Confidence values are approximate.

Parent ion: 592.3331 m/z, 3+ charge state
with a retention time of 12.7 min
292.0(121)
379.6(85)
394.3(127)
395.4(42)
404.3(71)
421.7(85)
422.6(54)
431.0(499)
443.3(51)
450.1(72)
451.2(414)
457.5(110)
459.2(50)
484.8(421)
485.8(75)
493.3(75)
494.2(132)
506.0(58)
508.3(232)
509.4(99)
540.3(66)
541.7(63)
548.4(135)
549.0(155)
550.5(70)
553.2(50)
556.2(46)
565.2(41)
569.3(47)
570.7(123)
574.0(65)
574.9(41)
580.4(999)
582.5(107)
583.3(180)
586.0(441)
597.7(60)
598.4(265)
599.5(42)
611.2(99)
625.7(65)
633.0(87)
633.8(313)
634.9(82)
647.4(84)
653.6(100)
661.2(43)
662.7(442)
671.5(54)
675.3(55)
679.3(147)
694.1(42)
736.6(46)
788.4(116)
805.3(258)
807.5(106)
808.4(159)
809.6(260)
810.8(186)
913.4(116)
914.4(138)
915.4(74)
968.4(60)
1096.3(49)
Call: [iTRAQ8plex]-DNISAYQVEK[iTRAQ8plex] (confidence 0.99)
Modifications: an iTRAQ 8-plex tag on the N-terminus and an iTRAQ 8-plex tag on K10
Error: +2.9 ppm
Share of listed intensity explained: 40%
Protein match: Protein SEY1 (SEY1, Q99287)
Location: 505-514
Organism: Saccharomyces cerevisiae
Peak labels: 451.2 [y1], 580.4 [y2], 679.3 [y3], 807.5 [y4], 404.3 [y4^2], 647.4 [b3], 805.3 [b5], 968.4 [b6], 484.8 [b6^2], 1096.3 [b7], 549.0 [b7^2], 598.4 [b8^2], 662.7 [b9^2], 394.3 [b5-18^2]

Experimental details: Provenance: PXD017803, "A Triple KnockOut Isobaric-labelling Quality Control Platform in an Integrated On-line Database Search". The sample comes from Saccharomyces cerevisiae. Enzymatic digestion was performed using trypsin. The spectra were recorded with CID fragmentation. Fragment tolerance: 0.5 m/z.